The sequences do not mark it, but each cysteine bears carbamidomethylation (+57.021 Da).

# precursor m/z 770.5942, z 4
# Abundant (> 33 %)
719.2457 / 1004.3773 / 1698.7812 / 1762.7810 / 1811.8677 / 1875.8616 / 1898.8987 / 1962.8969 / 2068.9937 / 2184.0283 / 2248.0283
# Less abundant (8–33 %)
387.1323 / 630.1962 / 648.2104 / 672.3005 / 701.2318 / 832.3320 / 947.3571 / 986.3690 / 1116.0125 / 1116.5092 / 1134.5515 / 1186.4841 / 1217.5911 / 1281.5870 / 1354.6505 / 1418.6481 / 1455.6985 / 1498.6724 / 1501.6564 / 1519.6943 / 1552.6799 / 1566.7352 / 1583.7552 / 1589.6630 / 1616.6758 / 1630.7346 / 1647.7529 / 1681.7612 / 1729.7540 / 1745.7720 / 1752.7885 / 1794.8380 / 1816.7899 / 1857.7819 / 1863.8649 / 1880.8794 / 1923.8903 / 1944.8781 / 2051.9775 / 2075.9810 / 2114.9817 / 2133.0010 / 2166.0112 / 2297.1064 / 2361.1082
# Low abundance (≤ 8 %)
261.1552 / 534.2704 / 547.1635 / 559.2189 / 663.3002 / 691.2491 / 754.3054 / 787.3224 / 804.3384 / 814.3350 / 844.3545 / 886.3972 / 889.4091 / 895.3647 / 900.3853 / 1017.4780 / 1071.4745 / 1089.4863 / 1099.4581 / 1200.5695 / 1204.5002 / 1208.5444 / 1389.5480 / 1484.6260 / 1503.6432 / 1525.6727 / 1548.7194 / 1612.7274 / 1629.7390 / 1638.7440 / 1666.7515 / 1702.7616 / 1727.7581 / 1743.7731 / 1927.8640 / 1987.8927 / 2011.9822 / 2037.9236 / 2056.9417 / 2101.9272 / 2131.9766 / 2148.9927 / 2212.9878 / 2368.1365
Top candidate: CPECTAIDGLSLDQTHM[Oxidation]VERSECINK
Estimated probability: 0.98
Theoretical neutral mass: 3078.3515 Da | Error: -1.2 ppm | Order not shown by the fragments: C1-E3, V18-E22, C23-I24, N25-K26
Interpreted peaks: 261.16 -> y2+, 387.13 -> b3+, 534.27 -> y4+, 547.16 -> b4+, 559.22 -> int PECTA, 630.20 -> b5-H2O+, 648.21 -> b5+, 672.30 -> int PECTAI, 691.25 -> a6+, 701.23 -> b6-H2O+, 719.25 -> b6+, 804.34 -> a7+, 832.33 -> b7+, 889.41 -> y7-NH3+, 947.36 -> b8+, 986.37 -> b9-H2O+, 1004.38 -> b9+, 1017.48 -> y8-H2O+, 1099.46 -> b10-H2O+, 1116.01 -> y19-NH3++, 1116.51 -> y19-NH3++ M+1, 1134.55 -> y9+, 1186.48 -> b11-H2O+, 1204.50 -> b11+, 1217.59 -> y10-CH4SO+, 1281.59 -> y10+, 1354.65 -> y11-CH4SO+, 1418.65 -> y11+, 1455.70 -> y12-CH4SO+, 1519.69 -> y12+, 1583.76 -> y13-CH4SO+, 1629.74 -> y13-H2O+, 1630.73 -> y13-NH3+, 1647.75 -> y13+, 1698.78 -> y14-CH4SO+, 1762.78 -> y14+, 1811.87 -> y15-CH4SO+, 1875.86 -> y15+, 1898.90 -> y16-CH4SO+, 1944.88 -> y16-H2O+, 1962.90 -> y16+, 2011.98 -> y17-CH4SO+, 2068.99 -> y18-CH4SO+, 2075.98 -> y17+, 2114.98 -> y18-H2O+, 2133.00 -> y18+, 2184.03 -> y19-CH4SO+, 2248.03 -> y19+, 2297.11 -> y20-CH4SO+, 2361.11 -> y20+, 2368.14 -> y21-CH4SO+

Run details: This sample is of Homo sapiens origin. The sample: strain: FreeStyle 293-F; material: purified recombinant protein complex (EXT1-EXT2); genotype: co-expression of N-terminally truncated EXT1 and EXT2 (His-tagged, secreted); extract: in-gel trypsin digest. Enzyme: trypsin. What were the spectra measured on? Q Exactive.